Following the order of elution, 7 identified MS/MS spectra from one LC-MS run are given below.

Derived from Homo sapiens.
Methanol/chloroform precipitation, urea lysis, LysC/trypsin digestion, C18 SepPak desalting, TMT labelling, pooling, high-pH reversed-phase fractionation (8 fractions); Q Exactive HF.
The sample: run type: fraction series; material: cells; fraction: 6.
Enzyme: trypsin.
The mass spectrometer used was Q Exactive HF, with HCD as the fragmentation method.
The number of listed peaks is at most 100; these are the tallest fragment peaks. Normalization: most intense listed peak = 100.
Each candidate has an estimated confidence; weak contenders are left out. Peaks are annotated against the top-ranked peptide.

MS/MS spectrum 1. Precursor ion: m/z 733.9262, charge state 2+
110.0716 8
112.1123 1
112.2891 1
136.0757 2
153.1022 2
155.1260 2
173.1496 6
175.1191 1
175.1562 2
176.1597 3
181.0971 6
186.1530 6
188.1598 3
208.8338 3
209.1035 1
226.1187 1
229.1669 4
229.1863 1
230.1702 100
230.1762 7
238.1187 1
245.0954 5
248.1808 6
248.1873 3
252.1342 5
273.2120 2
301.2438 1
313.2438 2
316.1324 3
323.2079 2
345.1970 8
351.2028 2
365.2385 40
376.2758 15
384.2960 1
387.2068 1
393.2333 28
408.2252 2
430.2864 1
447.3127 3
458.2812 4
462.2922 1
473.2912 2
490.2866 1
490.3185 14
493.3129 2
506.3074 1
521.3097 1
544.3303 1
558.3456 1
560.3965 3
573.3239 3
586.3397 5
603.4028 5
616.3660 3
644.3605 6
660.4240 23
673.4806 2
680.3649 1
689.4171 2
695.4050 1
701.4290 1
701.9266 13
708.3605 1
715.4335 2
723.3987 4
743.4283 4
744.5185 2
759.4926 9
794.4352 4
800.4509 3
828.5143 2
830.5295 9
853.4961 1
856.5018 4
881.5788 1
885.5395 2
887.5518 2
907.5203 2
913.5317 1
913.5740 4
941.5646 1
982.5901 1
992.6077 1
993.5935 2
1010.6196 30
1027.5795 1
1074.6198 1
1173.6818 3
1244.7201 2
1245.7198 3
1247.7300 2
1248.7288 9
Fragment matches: 376.28 = y1 +K[TMT6plex], 490.32 = y2 +N, 603.40 = y3 +L, 660.42 = y4 +G, 759.49 = y5 +V, 830.53 = y6 +A, 1074.62 = y8 +PM[Oxidation], 393.23 = b1 +[TMT6plex]-Y, 490.29 = b2 +P, 708.36 = b4 +M[Oxidation]A, 473.29 = y2-NH3, 1010.62 = y8-CH4SO, 573.32 = b3-CH4SO, 644.36 = b4-CH4SO, 743.43 = b5-CH4SO, 800.45 = b6-CH4SO, 913.53 = b7-CH4SO, 1027.58 = b8-CH4SO, 365.24 = a1, 462.29 = a2, 680.36 = a4, 701.93 = prec-CH4SO++, 316.13 = PM[Oxidation]A internal, 136.08 = immonium Y, 230.17 = whole tag
Rank 1: [TMT6plex]-YPM[Oxidation]AVGLNK[TMT6plex] (firm, 99%)
Molecular formula: C61[13C]8H113N13[15N]2O17S; Precursor mass error: +0.7 ppm; Explained intensity: 63%; Bonds covered: 8 of 8; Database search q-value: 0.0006; Species: Homo sapiens; Neutral mass: 1465.838 Da

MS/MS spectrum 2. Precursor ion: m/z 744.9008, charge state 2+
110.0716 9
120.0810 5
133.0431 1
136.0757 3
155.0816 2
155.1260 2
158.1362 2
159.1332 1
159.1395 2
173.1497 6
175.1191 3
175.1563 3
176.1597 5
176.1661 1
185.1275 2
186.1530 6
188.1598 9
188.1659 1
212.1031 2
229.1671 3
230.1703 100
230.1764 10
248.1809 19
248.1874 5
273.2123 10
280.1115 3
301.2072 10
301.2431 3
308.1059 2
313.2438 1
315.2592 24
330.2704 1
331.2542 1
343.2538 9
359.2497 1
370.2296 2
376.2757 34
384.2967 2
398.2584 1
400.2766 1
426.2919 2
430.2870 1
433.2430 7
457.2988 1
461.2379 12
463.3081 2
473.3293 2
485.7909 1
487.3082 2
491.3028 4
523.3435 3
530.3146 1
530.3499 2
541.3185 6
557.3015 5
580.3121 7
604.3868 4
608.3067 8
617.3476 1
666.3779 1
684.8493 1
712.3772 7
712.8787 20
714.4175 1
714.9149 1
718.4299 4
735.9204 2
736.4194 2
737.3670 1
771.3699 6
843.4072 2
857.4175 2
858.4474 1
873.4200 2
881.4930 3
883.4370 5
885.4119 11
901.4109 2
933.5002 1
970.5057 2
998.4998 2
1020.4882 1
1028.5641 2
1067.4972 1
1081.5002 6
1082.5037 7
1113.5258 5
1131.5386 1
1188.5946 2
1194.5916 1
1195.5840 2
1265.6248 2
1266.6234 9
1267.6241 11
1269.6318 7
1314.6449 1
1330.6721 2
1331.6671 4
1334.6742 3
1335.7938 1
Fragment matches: 376.28 = y1 +K[TMT6plex], 491.30 = y2 +D, 604.39 = y3 +L, 718.43 = y4 +N, 881.49 = y5 +Y, 1028.56 = y6 +F, 1188.59 = y7 +C[Carbamidomethyl], 301.21 = b1 +[TMT6plex]-A, 461.24 = b2 +C[Carbamidomethyl], 608.31 = b3 +F, 771.37 = b4 +Y, 885.41 = b5 +N, 998.50 = b6 +L, 1113.53 = b7 +D, 359.25 = y1-NH3, 273.21 = a1, 433.24 = a2, 580.31 = a3, 857.42 = a5, 970.51 = a6, 120.08 = immonium F, 133.04 = immonium C(cam), 136.08 = immonium Y, 230.17 = whole tag
Rank 1: [TMT6plex]-AC[Carbamidomethyl]FYNLDK[TMT6plex] (firm, 99%)
Molecular formula: C62[13C]8H107N13[15N]2O18S; Precursor mass error: +1.5 ppm; Explained intensity: 46%; Bonds covered: 7 of 7; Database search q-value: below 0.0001; Species: Homo sapiens; Neutral mass: 1487.787 Da

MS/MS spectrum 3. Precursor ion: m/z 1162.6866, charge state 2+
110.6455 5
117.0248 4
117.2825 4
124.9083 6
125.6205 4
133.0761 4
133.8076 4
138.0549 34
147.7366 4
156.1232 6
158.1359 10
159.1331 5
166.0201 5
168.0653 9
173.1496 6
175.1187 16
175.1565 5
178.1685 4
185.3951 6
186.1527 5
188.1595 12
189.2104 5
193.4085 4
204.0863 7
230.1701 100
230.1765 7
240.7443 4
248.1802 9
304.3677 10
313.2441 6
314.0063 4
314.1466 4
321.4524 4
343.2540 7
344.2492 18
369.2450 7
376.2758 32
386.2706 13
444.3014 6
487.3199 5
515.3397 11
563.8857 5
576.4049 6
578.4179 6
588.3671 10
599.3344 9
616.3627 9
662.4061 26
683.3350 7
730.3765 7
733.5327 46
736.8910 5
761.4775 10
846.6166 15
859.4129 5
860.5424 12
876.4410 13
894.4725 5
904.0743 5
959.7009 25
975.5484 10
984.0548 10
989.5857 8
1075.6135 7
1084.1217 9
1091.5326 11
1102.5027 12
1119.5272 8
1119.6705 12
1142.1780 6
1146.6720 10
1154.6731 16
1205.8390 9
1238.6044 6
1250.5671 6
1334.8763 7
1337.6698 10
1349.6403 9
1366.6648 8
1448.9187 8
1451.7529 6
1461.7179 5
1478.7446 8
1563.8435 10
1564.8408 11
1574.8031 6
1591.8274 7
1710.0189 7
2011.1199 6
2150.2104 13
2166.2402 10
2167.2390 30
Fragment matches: 376.28 = y1 +K[TMT6plex], 733.53 = y2 +K[TMT6plex], 846.62 = y3 +I, 959.70 = y4 +L, 1205.84 = y6 +FV, 1334.88 = y7 +E, 1448.92 = y8 +N, 386.27 = b1 +[TMT6plex]-R, 487.32 = b2 +T, 616.36 = b3 +E, 876.44 = b5 +ME, 1119.53 = b7 +NE, 683.34 = b9++ +FV, 1478.74 = b10 +L, 1591.83 = b11 +I, 599.33 = b3-NH3, 730.38 = b4-NH3, 859.41 = b5-NH3, 1102.50 = b7-NH3, 1461.72 = b10-NH3, 1574.80 = b11-NH3, 588.37 = a3, 1091.53 = a7, 1563.84 = a11, 230.17 = whole tag, 1564.84 = a11 isotope
Rank 1: [TMT6plex]-RTEMENEFVLIK[TMT6plex]K[TMT6plex] (firm, 99%)
Molecular formula: C96[13C]12H181N22[15N]3O28S; Precursor mass error: +1.9 ppm; Explained intensity: 42%; Bonds covered: 10 of 12; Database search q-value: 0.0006; Species: Homo sapiens; Neutral mass: 2323.359 Da

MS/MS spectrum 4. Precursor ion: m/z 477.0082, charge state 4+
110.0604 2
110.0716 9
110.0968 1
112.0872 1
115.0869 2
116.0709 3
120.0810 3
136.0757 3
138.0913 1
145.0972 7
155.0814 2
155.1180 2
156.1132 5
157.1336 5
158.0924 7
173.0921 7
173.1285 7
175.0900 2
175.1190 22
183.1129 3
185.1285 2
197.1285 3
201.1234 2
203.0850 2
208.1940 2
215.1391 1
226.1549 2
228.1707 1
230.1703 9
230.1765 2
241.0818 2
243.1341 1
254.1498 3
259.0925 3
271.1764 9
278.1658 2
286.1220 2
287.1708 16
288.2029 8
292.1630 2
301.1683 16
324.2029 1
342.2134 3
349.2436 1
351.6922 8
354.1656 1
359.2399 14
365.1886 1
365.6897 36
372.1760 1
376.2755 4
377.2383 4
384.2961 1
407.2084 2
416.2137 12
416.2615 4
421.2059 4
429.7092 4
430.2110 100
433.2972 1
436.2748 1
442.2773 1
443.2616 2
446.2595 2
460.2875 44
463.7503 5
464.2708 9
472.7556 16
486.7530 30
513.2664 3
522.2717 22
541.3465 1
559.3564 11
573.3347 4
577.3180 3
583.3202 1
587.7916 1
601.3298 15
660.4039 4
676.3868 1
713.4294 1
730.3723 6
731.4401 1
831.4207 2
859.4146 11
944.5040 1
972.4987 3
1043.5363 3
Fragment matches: 175.12 = y1 +R, 288.20 = y2 +L, 359.24 = y3 +A, 460.29 = y4 +T, 559.36 = y5 +V, 660.40 = y6 +T, 731.44 = y7 +A, 377.24 = b1 +[TMT6plex]-F, 464.27 = b2 +S, 601.33 = b3 +H, 301.17 = b3++, 730.37 = b4 +E, 365.69 = b4++, 859.41 = b5 +E, 430.21 = b5++, 972.50 = b6 +I, 486.75 = b6++, 1043.54 = b7 +A, 522.27 = b7++, 587.79 = b8++ +M, 158.09 = y1-NH3, 271.18 = y2-NH3, 342.21 = y3-NH3, 442.28 = y4-H2O, 443.26 = y4-NH3, 541.35 = y5-H2O, 713.43 = y7-H2O, 446.26 = b2-H2O, 583.32 = b3-H2O, 292.16 = b3-H2O++, 421.21 = b5-H2O++, 513.27 = b7-H2O++, 349.24 = a1, 436.27 = a2, 573.33 = a3, 831.42 = a5, 944.50 = a6, 472.76 = prec-NH3++++, 145.10 = AT-CO internal, 155.08 = AT-H2O internal, 157.13 = IA-CO internal, 173.09 = AT internal, 173.13 = TV-CO internal, 175.09 = AM-CO internal, 183.11 = TV-H2O internal, 185.13 = IA internal, 201.12 = TV internal, 203.09 = AM internal, 215.14 = EI-CO internal, 241.08 = EE-H2O internal, 243.13 = EI internal, 259.09 = EE internal, 354.17 = EEI-H2O internal, 372.18 = EEI internal, 110.07 = immonium H, 112.09 = immonium R-NH3, 120.08 = immonium F, 230.17 = whole tag
Rank 1: [TMT6plex]-FSHEEIAMATVTALR (firm, 99%)
Molecular formula: C81[13C]4H138N21[15N]O25S; Precursor mass error: +0.4 ppm; Explained intensity: 83%; Bonds covered: 14 of 14; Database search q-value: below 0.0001; Species: Homo sapiens; Neutral mass: 1904.004 Da

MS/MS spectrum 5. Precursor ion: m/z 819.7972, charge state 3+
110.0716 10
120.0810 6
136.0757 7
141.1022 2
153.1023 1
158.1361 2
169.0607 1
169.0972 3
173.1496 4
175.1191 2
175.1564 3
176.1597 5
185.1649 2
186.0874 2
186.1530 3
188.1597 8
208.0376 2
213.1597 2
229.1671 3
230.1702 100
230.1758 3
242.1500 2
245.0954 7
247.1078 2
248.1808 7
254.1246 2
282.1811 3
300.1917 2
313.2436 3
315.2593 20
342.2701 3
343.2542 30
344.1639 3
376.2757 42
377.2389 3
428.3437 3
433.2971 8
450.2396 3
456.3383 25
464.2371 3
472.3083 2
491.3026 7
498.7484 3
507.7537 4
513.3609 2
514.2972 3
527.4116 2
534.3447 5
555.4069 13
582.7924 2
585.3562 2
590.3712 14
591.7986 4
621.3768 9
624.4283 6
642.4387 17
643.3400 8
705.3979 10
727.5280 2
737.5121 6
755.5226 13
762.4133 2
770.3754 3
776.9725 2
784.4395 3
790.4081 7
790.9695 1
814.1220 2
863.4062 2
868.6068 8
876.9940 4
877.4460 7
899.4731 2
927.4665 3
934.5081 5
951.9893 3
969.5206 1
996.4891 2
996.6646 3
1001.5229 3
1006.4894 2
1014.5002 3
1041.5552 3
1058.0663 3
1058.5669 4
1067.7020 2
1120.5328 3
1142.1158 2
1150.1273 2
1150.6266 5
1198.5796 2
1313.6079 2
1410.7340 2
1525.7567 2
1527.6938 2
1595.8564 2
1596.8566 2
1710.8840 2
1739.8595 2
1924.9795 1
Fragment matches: 376.28 = y1 +K[TMT6plex], 491.30 = y2 +D, 590.37 = y3 +V, 705.40 = y4 +D, 877.45 = y6 +GD, 1006.49 = y7 +E, 1120.53 = y8 +N, 951.99 = y15++, 1001.52 = y16++ +V, 1058.07 = y17++ +L, 343.25 = b1 +[TMT6plex]-I, 456.34 = b2 +L, 555.41 = b3 +V, 642.44 = b4 +S, 755.52 = b5 +L, 868.61 = b6 +L, 996.66 = b7 +Q, 1067.70 = b8 +A, 790.97 = b12++, 876.99 = b14++ +GD, 934.51 = b15++ +D, 1041.56 = b17++ +VD, 899.47 = y14-H2O++, 624.43 = b4-H2O, 737.51 = b5-H2O, 315.26 = a1, 428.34 = a2, 527.41 = a3, 727.53 = a5, 814.12 = prec-NH3+++, 185.16 = LV-CO internal, 186.09 = AN internal, 213.16 = LV internal, 242.15 = LQ internal, 282.18 = LVS-H2O internal, 300.19 = LVS internal, 230.17 = whole tag, 1058.57 = y17++ isotope
Rank 1: [TMT6plex]-ILVSLLQANRNEGDDVDK[TMT6plex] (firm, 99%)
Molecular formula: C100[13C]8H183N27[15N]2O35; Precursor mass error: +2.3 ppm; Explained intensity: 65%; Bonds covered: 15 of 17; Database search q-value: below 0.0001; Species: Homo sapiens; Neutral mass: 2456.370 Da

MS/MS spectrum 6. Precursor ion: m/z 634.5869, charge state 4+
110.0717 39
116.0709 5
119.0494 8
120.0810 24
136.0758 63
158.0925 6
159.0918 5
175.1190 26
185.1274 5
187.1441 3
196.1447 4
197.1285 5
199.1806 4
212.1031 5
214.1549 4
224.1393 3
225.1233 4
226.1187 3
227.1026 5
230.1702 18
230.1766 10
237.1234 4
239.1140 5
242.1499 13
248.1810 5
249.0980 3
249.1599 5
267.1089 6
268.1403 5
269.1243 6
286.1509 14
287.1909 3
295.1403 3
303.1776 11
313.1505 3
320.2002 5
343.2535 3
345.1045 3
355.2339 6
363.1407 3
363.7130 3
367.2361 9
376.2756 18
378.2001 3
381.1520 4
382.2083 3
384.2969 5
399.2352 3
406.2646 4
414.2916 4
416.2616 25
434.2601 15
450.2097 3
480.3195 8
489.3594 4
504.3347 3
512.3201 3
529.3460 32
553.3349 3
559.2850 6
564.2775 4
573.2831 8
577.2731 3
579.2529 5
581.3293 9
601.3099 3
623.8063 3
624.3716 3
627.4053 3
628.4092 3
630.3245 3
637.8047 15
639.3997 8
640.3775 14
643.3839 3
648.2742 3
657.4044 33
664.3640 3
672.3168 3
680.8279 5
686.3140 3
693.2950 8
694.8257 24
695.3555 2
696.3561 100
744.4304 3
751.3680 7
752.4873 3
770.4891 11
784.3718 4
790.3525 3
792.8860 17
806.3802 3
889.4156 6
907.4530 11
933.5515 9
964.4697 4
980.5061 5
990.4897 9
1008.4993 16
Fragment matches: 175.12 = y1 +R, 303.18 = y2 +Q, 416.26 = y3 +L, 529.35 = y4 +L, 657.40 = y5 +Q, 770.49 = y6 +L, 933.55 = y7 +Y, 287.19 = b1 +[TMT6plex]-G, 434.26 = b2 +F, 581.33 = b3 +F, 696.36 = b4 +D, 907.45 = b6 +PN, 1008.50 = b7 +T, 573.28 = b8++ +H, 637.80 = b9++ +E, 694.83 = b10++ +N, 751.37 = b11++ +L, 158.09 = y1-NH3, 286.15 = y2-NH3, 399.24 = y3-NH3, 512.32 = y4-NH3, 640.38 = y5-NH3, 990.49 = b7-H2O, 564.28 = b8-H2O++, 686.31 = b10-NH3++, 792.89 = b12-H2O++, 406.26 = a2, 553.33 = a3, 980.51 = a7, 630.32 = prec-NH3++++, 212.10 = PN internal, 214.15 = LQ-CO internal, 239.11 = TH internal, 242.15 = LQ internal, 249.10 = HE-H2O internal, 267.11 = HE internal, 295.14 = PNT-H2O internal, 313.15 = PNT internal, 355.23 = LQL internal, 363.14 = HEN-H2O internal, 378.20 = LTY internal, 381.15 = HEN internal, 450.21 = PNTH internal, 579.25 = PNTHE internal, 693.30 = PNTHEN internal, 110.07 = immonium H, 120.08 = immonium F, 136.08 = immonium Y, 230.17 = whole tag
Rank 1: [TMT6plex]-GFFDPNTHENLTYLQLLQR (firm, 99%)
Molecular formula: C113[13C]4H176N29[15N]O33; Precursor mass error: +2.5 ppm; Explained intensity: 74%; Bonds covered: 17 of 18; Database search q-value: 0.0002; Species: Homo sapiens; Neutral mass: 2534.318 Da

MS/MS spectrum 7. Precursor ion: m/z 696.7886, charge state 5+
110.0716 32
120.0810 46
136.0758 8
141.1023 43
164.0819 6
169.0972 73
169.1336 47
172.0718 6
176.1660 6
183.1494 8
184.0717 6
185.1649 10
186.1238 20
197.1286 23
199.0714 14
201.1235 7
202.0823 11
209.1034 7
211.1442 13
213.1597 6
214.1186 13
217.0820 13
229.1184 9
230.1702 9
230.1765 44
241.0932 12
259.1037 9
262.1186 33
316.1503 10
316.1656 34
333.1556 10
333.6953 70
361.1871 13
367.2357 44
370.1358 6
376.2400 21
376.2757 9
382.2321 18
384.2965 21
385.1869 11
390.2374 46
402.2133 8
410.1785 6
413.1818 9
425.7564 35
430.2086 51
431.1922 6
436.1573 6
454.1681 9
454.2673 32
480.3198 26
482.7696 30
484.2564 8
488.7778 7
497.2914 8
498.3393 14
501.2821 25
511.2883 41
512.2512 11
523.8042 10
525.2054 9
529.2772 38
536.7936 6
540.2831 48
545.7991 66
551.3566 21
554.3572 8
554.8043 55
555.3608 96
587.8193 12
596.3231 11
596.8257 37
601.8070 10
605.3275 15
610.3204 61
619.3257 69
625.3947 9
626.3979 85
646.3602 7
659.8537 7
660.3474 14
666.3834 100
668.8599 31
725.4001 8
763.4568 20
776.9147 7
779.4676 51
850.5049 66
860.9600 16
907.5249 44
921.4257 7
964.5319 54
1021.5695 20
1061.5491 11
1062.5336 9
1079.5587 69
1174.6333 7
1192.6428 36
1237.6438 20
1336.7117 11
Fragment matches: 376.28 = y1 +K[TMT6plex], 367.24 = b1 +[TMT6plex]-H, 480.32 = b2 +I, 551.36 = b3 +A, 666.38 = b4 +D, 333.70 = b4++, 779.47 = b5 +L, 390.24 = b5++, 850.50 = b6 +A, 425.76 = b6++, 907.52 = b7 +G, 454.27 = b7++, 1021.57 = b8 +N, 511.29 = b8++, 184.07 = GGS-H2O internal, 202.08 = GGS internal, 316.17 = PAF internal, 333.16 = AFN internal, 361.19 = FNV internal, 430.21 = PAFN internal, 529.28 = PAFNV internal, 110.07 = immonium H, 120.08 = immonium F, 230.17 = whole tag
Rank 1: [TMT6plex]-HIADLAGNPDLILPVPAFNVINGGSHAGNK[TMT6plex] (good, 90%)
Molecular formula: C151[13C]8H253N41[15N]2O44; Precursor mass error: -0.7 ppm; Explained intensity: 35%; Bonds covered: 9 of 29; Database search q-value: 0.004; Species: Homo sapiens; Neutral mass: 3478.907 Da